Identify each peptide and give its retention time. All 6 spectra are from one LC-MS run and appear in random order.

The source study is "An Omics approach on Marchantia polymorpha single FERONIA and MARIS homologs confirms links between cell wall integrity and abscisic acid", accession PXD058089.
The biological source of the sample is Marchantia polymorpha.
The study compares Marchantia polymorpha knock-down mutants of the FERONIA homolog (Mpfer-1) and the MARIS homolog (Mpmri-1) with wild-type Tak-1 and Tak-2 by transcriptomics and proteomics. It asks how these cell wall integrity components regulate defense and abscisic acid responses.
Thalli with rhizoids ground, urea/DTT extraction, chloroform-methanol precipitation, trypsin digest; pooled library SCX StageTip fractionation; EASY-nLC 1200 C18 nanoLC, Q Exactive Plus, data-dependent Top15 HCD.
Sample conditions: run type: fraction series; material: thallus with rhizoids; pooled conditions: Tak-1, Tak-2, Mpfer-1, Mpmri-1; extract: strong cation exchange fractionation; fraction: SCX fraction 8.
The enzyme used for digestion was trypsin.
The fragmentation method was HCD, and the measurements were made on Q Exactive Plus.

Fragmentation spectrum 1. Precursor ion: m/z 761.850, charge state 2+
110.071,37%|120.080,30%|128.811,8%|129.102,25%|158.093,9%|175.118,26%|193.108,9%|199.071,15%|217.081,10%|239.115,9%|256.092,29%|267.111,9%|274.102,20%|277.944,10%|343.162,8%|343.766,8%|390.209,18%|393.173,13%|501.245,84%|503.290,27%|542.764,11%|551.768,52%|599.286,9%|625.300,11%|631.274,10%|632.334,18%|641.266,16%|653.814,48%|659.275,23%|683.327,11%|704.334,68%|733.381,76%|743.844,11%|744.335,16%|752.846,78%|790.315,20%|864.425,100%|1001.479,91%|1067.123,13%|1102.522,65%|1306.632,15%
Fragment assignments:
175.118 → y1 +R
390.209 → y3 +QS
503.290 → y4 +I
632.334 → y5 +E
733.381 → y6 +T
864.425 → y7 +M
1001.479 → y8 +H
501.245 → y8(2+)
1102.522 → y9 +T
551.768 → y9(2+)
625.300 → y10(2+) +F
1306.632 → y11 +G
653.814 → y11(2+)
704.334 → y12(2+) +T
217.081 → b2 +DT
274.102 → b3 +G
659.275 → b6 +FTH
790.315 → b7 +M
631.274 → b11(2+)
158.093 → y1-NH3
542.764 → y9-H2O(2+)
199.071 → b2-H2O
256.092 → b3-H2O
641.266 → b6-H2O
752.846 → precursor-H2O(2+)
110.071 → H immonium
120.080 → F immonium
Best candidate: DTGFTHMTEIQSR
Estimated confidence: 99%
RT: 54.6 min

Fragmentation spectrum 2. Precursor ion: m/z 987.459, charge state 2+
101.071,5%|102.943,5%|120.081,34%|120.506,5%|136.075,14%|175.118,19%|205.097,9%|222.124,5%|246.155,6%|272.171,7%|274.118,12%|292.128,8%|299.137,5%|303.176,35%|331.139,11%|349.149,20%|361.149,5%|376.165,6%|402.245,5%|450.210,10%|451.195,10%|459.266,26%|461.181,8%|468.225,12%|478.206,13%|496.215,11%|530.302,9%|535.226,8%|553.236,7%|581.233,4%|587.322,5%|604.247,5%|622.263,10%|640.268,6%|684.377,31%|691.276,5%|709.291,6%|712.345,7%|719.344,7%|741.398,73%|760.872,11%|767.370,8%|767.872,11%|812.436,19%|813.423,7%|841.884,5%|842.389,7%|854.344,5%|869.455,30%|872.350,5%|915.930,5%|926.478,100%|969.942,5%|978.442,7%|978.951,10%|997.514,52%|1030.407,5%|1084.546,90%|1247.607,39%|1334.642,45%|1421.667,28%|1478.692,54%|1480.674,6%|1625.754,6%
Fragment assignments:
175.118 → y1 +R
246.155 → y2 +A
303.176 → y3 +G
402.245 → y4 +V
459.266 → y5 +G
530.302 → y6 +A
587.322 → y7 +G
684.377 → y8 +P
741.398 → y9 +G
812.436 → y10 +A
869.455 → y11 +G
926.478 → y12 +G
997.514 → y13 +A
1084.546 → y14 +S
1247.607 → y15 +Y
1334.642 → y16 +S
1421.667 → y17 +S
1478.692 → y18 +G
1625.754 → y19 +F
292.128 → b3 +GSF
349.149 → b4 +G
496.215 → b5 +F
553.236 → b6 +G
640.268 → b7 +S
274.118 → b3-H2O
331.139 → b4-H2O
478.206 → b5-H2O
535.226 → b6-H2O
622.263 → b7-H2O
709.291 → b8-H2O
872.350 → b9-H2O
468.225 → a5
978.442 → precursor-H2O(2+)
205.097 → int(FG)
120.081 → F immonium
136.075 → Y immonium
978.951 → precursor-H2O(2+) iso1
Best candidate: GSFGFGSSYSAGGAGPGAGVGAR
Estimated confidence: 99%
RT: 72.2 min

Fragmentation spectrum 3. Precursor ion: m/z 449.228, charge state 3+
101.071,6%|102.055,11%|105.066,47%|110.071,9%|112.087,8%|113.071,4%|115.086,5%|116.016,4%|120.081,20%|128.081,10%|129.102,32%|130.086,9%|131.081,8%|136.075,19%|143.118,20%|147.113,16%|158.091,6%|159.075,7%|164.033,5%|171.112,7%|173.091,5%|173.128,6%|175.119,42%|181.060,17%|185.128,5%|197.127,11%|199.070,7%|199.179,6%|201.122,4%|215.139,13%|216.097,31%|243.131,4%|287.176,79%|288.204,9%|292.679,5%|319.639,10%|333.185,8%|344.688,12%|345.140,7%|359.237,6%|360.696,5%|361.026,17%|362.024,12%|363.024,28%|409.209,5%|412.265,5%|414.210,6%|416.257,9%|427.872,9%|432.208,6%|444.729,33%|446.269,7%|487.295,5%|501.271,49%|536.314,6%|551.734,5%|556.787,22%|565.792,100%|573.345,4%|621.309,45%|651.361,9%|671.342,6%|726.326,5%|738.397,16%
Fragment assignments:
175.119 → y1 +R
573.345 → y4 +IRE
287.176 → y4(2+)
344.688 → y5(2+) +D
409.209 → y6(2+) +E
444.729 → y7(2+) +A
501.271 → y8(2+) +L
565.792 → y9(2+) +E
216.097 → b2 +SQ
345.140 → b3 +E
158.091 → y1-NH3
671.342 → y5-NH3
556.787 → y9-H2O(2+)
621.309 → y10-NH3(2+)
199.070 → b2-NH3
185.128 → int(LA)
215.139 → int(EL-CO)
243.131 → int(EL)
101.071 → Q immonium
102.055 → E immonium
112.087 → R-NH3 immonium
Best candidate: SQELAEDIRER
Estimated confidence: 99%
RT: 37.5 min

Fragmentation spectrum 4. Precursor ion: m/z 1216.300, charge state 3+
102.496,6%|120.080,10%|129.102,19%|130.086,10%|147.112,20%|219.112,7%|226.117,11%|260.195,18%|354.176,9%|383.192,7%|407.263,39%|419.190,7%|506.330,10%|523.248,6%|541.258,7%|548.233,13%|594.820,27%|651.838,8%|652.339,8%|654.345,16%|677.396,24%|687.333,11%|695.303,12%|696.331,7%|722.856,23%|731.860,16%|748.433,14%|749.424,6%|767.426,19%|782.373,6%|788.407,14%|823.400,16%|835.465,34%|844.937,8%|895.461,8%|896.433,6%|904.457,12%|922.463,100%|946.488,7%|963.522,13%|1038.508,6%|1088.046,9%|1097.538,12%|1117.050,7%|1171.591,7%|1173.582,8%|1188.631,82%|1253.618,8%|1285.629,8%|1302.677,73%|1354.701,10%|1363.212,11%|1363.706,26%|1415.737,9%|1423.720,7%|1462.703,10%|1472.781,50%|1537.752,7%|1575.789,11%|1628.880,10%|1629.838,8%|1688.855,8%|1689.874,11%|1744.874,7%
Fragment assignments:
147.112 → y1 +K
260.195 → y2 +L
407.263 → y3 +F
506.330 → y4 +V
677.396 → y6 +GN
748.433 → y7 +A
835.465 → y8 +S
963.522 → y9 +Q
1188.631 → y11 +PQ
594.820 → y11(2+)
1302.677 → y12 +N
651.838 → y12(2+)
1472.781 → y14 +GI
1628.880 → y16 +GV
1363.212 → y27(2+)
219.112 → b2 +FA
419.190 → b4 +AE
548.233 → b5 +E
695.303 → b6 +F
823.400 → b7 +K
922.463 → b8 +V
1462.703 → b14
731.860 → b14(2+)
1575.789 → b15 +I
788.407 → b15(2+)
844.937 → b16(2+) +I
895.461 → b17(2+) +T
1038.508 → b20(2+) +NDG
1088.046 → b21(2+) +V
129.102 → y1-H2O
130.086 → y1-NH3
946.488 → y9-NH3
1171.591 → y11-NH3
1354.701 → y27-NH3(2+)
904.457 → b8-H2O
687.333 → b13-H2O(2+)
722.856 → b14-H2O(2+)
226.117 → int(PQ)
354.176 → int(PQQ)
383.192 → int(PPST)
541.258 → int(PPSTSA)
120.080 → F immonium
652.339 → y12(2+) iso1
1363.706 → y27(2+) iso1
Best candidate: FAAEEFKVPPSTSAIITNDGVGINPQQSAGNVFLK
Estimated confidence: 99%
RT: 88.5 min

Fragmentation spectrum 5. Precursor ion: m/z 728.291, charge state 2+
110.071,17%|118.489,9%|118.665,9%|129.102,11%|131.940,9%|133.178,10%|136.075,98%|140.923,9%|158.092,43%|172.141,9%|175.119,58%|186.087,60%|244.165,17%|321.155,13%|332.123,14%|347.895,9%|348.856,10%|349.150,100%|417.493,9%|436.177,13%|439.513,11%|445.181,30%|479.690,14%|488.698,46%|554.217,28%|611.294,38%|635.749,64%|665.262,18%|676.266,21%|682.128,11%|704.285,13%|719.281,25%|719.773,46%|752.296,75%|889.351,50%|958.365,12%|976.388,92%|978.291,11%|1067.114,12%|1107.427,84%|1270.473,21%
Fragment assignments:
175.119 → y1 +R
665.262 → y5
752.296 → y6 +S
889.351 → y7 +H
445.181 → y7(2+)
976.388 → y8 +S
488.698 → y8(2+)
1107.427 → y9 +M
554.217 → y9(2+)
635.749 → y10(2+) +Y
186.087 → b2 +NA
349.150 → b3 +Y
704.285 → b6 +MSH
436.177 → y7-H2O(2+)
479.690 → y8-H2O(2+)
332.123 → b3-NH3
158.092 → a2
321.155 → a3
719.281 → precursor-H2O(2+)
719.773 → precursor-NH3(2+)
110.071 → H immonium
136.075 → Y immonium
Best candidate: NAYMSHSC(+57.02)TNDR
Estimated confidence: 99%
RT: 15.7 min

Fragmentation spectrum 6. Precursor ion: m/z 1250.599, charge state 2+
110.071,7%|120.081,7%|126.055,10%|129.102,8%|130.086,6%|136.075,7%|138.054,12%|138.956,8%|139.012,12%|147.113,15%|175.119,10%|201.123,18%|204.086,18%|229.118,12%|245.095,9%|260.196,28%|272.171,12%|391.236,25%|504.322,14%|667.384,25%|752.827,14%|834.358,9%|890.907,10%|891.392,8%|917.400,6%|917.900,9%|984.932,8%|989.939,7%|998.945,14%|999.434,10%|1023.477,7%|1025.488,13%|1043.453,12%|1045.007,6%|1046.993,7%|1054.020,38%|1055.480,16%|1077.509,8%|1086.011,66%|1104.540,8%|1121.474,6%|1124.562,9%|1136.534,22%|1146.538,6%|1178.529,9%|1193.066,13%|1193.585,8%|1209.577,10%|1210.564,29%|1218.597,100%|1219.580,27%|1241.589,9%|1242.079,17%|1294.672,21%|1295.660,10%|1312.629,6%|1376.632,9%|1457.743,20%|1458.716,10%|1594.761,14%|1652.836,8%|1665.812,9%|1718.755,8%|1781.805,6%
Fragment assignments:
147.113 → y1 +K
260.196 → y2 +I
391.236 → y3 +M
504.322 → y4 +L
667.384 → y5 +Y
1025.488 → y8 +NED
1124.562 → y9 +V
1294.672 → y11 +GI
1457.743 → y12 +Y
1665.812 → y14 +AH
1086.011 → y19(2+)
1136.534 → y20(2+) +T
1193.066 → y21(2+) +I
229.118 → b2 +DI
1043.453 → b10
1376.632 → b13 +YGI
1718.755 → b16 +VNE
917.400 → b17(2+) +D
998.945 → b18(2+) +Y
1055.480 → b19(2+) +L
129.102 → y1-H2O
130.086 → y1-NH3
1054.020 → y19-CH4SO(2+)
1077.509 → y19-NH3(2+)
1104.540 → y20-CH4SO(2+)
1312.629 → b13-CH4SO
989.939 → b18-H2O(2+)
201.123 → a2
1218.597 → precursor-CH4SO(2+)
1241.589 → precursor-H2O(2+)
1242.079 → precursor-NH3(2+)
245.095 → int(PM(+15.99))
110.071 → H immonium
120.081 → F immonium
136.075 → Y immonium
917.900 → b17(2+) iso1
Best candidate: DITPM(+15.99)GGFAHYGIVNEDYLMIK
Estimated confidence: 99%
RT: 87.4 min